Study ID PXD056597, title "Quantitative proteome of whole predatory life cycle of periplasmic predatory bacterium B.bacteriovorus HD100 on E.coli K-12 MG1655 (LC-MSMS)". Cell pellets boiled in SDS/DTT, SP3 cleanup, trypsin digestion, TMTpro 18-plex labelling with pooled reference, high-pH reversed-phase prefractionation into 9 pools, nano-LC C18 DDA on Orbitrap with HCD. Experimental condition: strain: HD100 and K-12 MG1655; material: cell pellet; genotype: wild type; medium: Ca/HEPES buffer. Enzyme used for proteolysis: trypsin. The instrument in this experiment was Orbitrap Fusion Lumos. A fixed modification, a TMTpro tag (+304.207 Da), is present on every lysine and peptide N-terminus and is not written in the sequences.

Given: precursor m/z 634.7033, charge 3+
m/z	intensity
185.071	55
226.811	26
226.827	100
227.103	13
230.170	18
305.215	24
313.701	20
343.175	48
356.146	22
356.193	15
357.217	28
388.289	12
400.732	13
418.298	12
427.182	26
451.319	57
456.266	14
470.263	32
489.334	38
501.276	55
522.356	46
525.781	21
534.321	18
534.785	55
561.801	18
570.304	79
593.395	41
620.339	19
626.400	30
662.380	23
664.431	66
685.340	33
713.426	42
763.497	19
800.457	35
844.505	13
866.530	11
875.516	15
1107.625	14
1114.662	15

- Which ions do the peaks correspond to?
  - y1 +K, 451.319
- y2 +A, 522.356
- y3 +A, 593.395
- y4 +A, 664.431
- y5 +V, 763.497
- b1 +L, 418.298
- b2 +A, 489.334
- b3 +H, 626.400
- b3++, 313.701
- b4 +S, 713.426
- b4++, 357.217
- b6++ +PE, 470.263
- b7++ +E, 534.785
- b8++ +A, 570.304
- b7-H2O++, 525.781
- internal-PE, 227.103
- internal-PEE, 356.146
- internal-PEEA, 427.182
- whole tag, 305.215

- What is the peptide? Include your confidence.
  {"LAHSPEEAVAAAK": 0.99}

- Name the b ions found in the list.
  b1, b2, b3, b4, b6, b7 and b8.

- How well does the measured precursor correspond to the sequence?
  Theoretical m/z 634.7029; mass error +0.7 ppm.